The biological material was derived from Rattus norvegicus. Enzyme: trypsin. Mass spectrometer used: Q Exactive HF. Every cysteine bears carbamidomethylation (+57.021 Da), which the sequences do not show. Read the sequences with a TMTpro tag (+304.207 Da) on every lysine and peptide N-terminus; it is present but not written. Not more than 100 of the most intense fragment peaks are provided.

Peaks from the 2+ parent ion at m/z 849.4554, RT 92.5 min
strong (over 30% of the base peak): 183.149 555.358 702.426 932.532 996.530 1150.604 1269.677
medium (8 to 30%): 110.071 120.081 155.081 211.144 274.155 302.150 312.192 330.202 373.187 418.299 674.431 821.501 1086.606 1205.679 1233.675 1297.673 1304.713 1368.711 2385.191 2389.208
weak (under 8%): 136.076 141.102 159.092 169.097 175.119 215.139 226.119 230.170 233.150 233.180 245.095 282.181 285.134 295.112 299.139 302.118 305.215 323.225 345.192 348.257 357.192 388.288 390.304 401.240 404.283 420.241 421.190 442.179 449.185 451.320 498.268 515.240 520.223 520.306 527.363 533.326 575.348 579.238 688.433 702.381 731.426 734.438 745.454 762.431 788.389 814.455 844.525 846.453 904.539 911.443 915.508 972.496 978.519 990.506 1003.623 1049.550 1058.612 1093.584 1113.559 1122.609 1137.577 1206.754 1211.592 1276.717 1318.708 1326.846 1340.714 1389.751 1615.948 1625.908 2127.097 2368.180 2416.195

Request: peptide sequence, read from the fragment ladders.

Precursor record: m/z 849.4554 | charge 2+ | neutral mass 1696.896 Da.

y series read C-terminus first; origin at water plus a proton (19.018):
y2 233.150: +214.132 = maybe L/I + T; order not shown
y3 330.202: +97.052 = P
y4 401.240: +71.038 = A
y(n) 702.381: +301.141 = residues not identified by this step
From the final y ion to the full peptide (MH+): 995.52 = residues not identified by this step

b series (read from the N-terminus; start 1.007, a proton):
b1 418.299: +417.292 = L/I with the terminal +304.21
b2 555.358: +137.059 = H
b3 702.426: +147.068 = F
b5 996.530: +294.104 = maybe F + M(+15.99), or M + Y; order not shown
b6 1093.584: +97.054 = P
b7 1150.604: +57.020 = G
b8 1297.673: +147.069 = F
b9 1368.711: +71.038 = A
From the last b ion to the whole peptide (MH+ - H2O): 311.18 = residues not identified by this step

Reading, N- to C-terminus: LHF{294.104}PGFAP{214.132} (unresolved stretches are given as masses). Each L may be isoleucine.

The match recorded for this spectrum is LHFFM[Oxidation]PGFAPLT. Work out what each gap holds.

- FM[Oxidation]: calculated 294.104, observed 294.104
- LT: calculated 214.132, observed 214.132
Total: 1696.897 Da calculated, 1696.896 Da from the precursor.

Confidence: 99%
Peak labels: 233.15 y2, 330.20 y3, 401.24 y4, 702.38 y7, 418.30 b1, 555.36 b2, 702.43 b3, 996.53 b5, 1093.58 b6, 1150.60 b7, 1297.67 b8, 1368.71 b9, 215.14 y2-H2O, 312.19 y3-H2O, 932.53 b5-CH4SO, 978.52 b5-H2O, 1086.61 b7-CH4SO, 1233.68 b8-CH4SO, 1304.71 b9-CH4SO, 390.30 a1, 527.36 a2, 674.43 a3, 1122.61 a7, 1269.68 a8, 1340.71 a9, 141.10 internal-AP-CO, 155.08 internal-PG, 169.10 internal-AP, 183.15 internal-PL-CO, 211.14 internal-PL, 245.10 internal-M[Oxidation]P, 282.18 internal-APL, 285.13 internal-HF, 295.11 internal-FM[Oxidation], 302.12 internal-M[Oxidation]PG, 302.15 internal-PGF, 373.19 internal-PGFA, 442.18 internal-FFM[Oxidation], 449.19 internal-FM[Oxidation]PG, 579.24 internal-HFFM[Oxidation], 110.07 immonium H, 120.08 immonium F, 305.22 tag ion